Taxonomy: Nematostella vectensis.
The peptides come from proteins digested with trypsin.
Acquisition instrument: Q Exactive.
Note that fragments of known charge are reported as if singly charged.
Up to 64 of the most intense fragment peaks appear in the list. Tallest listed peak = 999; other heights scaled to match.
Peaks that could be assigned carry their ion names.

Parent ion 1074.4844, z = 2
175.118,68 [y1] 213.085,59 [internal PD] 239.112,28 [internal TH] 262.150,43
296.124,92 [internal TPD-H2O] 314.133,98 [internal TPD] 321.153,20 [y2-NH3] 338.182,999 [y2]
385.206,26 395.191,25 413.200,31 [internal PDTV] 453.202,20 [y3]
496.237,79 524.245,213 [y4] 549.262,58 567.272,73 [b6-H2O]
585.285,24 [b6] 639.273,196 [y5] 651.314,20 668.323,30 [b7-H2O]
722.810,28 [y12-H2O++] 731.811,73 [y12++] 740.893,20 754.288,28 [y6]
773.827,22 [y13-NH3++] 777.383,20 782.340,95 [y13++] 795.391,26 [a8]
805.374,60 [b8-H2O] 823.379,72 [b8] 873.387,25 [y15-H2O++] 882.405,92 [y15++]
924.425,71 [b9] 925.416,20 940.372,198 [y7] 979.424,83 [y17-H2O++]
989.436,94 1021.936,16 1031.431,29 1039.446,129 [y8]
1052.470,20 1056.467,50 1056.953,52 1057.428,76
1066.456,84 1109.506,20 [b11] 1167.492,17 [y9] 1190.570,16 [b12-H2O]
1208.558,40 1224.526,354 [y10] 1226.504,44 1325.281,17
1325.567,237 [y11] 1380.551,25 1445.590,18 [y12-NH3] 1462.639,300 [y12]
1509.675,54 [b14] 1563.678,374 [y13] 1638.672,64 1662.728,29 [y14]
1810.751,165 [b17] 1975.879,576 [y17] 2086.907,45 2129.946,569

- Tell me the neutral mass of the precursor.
  2146.954 Da, from (m/z − 1.00728) × 2.

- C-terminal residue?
  Arginine [R].

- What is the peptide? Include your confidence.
  ATPDTVTHTGQVWDDADYR
Certainty: 0.99

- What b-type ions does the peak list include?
  b6, b8, b9, b11, b14 and b17.

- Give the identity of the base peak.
  The peak at m/z 338.182 comes from y2, that is, the last 2 residues (YR), charge 1+.

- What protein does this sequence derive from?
  Complex I-13kD-A (NEMVEDRAFT_v1g90763, A7RRE7), residues 5 to 23.

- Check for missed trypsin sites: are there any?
  No missed sites.